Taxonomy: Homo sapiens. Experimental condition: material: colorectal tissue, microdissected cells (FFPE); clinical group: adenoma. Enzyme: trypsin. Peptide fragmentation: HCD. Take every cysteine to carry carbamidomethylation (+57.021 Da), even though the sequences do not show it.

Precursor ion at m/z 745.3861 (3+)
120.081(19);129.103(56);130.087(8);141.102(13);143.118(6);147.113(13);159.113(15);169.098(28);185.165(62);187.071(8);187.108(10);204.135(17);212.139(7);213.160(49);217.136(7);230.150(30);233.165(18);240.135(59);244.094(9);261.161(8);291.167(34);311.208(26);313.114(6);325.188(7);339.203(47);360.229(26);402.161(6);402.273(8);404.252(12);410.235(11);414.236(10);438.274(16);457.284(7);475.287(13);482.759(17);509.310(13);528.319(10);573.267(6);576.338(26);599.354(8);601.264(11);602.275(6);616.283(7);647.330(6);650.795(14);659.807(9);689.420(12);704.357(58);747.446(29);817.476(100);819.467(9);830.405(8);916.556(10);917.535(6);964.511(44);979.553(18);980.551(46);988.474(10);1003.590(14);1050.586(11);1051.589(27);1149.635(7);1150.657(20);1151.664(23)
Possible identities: {"TKPQDM(ox)ISAGGESVAGITAISGK": 0.99}
Modifications: oxidation on M6; Calculated monoisotopic mass: 2233.1260 Da; Protein: Calpastatin (CAST, P20810); Position in protein: 101-123; Organism: Homo sapiens; Measured neutral mass: 2233.136 Da
Interpreted peaks:
129.10 → y1-H2O
130.09 → y1-NH3
147.11 → y1
187.11 → y2-NH3
204.14 → y2
212.14 → b2-H2O
230.15 → b2
244.09 → internal GGE
291.17 → y3
404.25 → y4
457.28 → y5-H2O
475.29 → y5
576.34 → y6
601.26 → internal PQDM(ox)I
616.28 → b12++
650.80 → b13-H2O++
659.81 → b13++
689.42 → y7
817.48 → y9
830.41 → b7
916.56 → y10
988.47 → b9
1003.59 → y11